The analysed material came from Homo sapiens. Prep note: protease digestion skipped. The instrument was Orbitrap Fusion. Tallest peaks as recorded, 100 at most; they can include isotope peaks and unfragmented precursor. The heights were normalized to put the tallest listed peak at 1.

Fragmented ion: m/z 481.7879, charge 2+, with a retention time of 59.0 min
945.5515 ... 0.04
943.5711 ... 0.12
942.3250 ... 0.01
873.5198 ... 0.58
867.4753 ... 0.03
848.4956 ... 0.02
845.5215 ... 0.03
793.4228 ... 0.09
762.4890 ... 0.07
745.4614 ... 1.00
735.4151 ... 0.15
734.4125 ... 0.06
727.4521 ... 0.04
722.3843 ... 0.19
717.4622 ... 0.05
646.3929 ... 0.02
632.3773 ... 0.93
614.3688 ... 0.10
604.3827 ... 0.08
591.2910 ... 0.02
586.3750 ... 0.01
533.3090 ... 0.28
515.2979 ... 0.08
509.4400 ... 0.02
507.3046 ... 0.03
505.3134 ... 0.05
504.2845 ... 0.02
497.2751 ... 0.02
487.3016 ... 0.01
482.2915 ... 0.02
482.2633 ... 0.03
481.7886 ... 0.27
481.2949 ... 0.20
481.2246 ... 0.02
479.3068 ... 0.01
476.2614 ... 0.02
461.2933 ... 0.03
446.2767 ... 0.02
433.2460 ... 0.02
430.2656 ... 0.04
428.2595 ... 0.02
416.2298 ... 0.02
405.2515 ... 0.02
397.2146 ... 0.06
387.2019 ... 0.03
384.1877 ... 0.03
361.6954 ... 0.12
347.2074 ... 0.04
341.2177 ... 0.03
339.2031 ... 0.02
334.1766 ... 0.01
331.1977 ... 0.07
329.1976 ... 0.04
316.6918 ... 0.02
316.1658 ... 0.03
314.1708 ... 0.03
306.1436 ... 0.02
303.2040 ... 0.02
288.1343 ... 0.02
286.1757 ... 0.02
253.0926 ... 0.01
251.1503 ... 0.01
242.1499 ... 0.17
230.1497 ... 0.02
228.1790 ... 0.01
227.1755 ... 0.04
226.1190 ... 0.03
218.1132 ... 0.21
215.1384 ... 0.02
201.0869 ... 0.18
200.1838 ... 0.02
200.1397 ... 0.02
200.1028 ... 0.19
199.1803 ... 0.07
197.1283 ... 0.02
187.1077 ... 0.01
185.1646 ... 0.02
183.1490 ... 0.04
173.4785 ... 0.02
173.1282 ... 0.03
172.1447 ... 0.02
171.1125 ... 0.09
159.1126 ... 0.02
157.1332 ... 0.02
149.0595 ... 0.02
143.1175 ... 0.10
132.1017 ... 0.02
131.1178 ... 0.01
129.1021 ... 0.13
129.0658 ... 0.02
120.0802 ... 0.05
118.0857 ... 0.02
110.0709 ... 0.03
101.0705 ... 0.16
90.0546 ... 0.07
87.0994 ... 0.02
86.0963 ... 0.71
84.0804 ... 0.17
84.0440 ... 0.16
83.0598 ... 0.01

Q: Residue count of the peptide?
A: 9 amino acid residues.

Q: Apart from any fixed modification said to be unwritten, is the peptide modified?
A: Negative.

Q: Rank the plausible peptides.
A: KAFSVVIQA (near certain)

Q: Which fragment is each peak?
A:
- imm Q-NH3, 84.04
- imm K-NH3, 84.08
- imm L/I, 86.10
- imm L/I M+1, 87.10
- y(1), 90.05
- imm Q, 101.07
- imm F, 120.08
- int SV-CO, 159.11
- a(2), 172.14
- int SV, 187.11
- y(2)-H2O, 200.10
- b(2), 200.14
- y(2)-NH3, 201.09
- y(2), 218.11
- int SVV, 286.18
- int AFS-H2O, 288.13
- int AFS, 306.14
- y(3)-NH3, 314.17
- int FSV-H2O, 316.17
- b(6)^2, 316.69
- b(3)-H2O, 329.20
- y(3), 331.20
- int FSV, 334.18
- int VIQ, 341.22
- b(3), 347.21
- b(4)-H2O, 416.23
- b(8)-H2O^2, 428.26
- y(4), 430.27
- int FSVV, 433.25
- precursor^2, 481.79
- precursor^2 M+1, 482.29
- a(5), 505.31
- b(5)-H2O, 515.30
- b(5), 533.31
- a(6), 604.38
- b(6)-H2O, 614.37
- b(6), 632.38
- a(7), 717.46
- b(7)-H2O, 727.45
- b(7), 745.46
- a(8), 845.52
- b(8), 873.52
Probable co-eluting peptide: GLAPQIHDL (2+, m/z 482.27): y(1) 132.10, b(2) 171.11, b(3) 242.15, b(4) 339.20, y(3) 384.19, y(4) 497.28, y(6) 722.38, y(7) 793.42